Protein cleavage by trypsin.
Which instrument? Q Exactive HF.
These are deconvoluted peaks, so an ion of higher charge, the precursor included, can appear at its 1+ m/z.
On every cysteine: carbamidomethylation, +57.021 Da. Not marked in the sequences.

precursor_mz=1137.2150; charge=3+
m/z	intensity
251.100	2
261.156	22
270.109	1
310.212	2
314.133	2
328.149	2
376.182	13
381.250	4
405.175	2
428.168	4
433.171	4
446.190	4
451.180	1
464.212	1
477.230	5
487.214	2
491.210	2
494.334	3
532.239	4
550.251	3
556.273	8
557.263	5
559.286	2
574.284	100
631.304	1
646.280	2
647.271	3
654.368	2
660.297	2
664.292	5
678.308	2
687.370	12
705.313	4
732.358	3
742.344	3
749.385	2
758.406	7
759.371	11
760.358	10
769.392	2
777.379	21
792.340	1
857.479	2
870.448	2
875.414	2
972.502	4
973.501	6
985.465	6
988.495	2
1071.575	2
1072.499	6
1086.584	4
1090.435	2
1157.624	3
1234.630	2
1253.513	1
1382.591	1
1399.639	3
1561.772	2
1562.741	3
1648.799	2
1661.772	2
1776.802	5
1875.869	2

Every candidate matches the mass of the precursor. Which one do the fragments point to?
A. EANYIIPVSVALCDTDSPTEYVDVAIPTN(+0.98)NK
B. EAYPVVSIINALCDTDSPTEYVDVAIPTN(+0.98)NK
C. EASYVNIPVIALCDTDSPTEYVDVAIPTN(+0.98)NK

C. Matched b and y fragment ions: 14 for A, 14 for B and 19 for C.

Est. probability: 95%
Interpreted peaks: 261.156 (y2), 270.109 (b3-H2O), 310.212 (IPV internal), 314.133 (PTN(+0.98) internal), 328.149 (PTE internal), 376.182 (y3), 381.250 (PVIA internal), 433.171 (b4-H2O), 451.180 (b4), 464.212 (SYVN internal), 477.230 (y4), 491.210 (PTEY internal), 494.334 (PVIAL internal), 532.239 (b5-H2O), 550.251 (b5), 556.273 (y5-H2O), 557.263 (y5-NH3), 574.284 (y5), 646.280 (b6-H2O), 647.271 (b6-NH3), 654.368 (PVIALC internal), 664.292 (b6), 687.370 (y6), 705.313 (PTEYVD internal), 749.385 (a7), 758.406 (y7), 759.371 (b7-H2O), 760.358 (b7-NH3), 777.379 (b7), 857.479 (y8), 972.502 (y9), 973.501 (b9), 1071.575 (y10), 1086.584 (b10), 1157.624 (b11), 1234.630 (y11), 1561.772 (y14), 1648.799 (y15)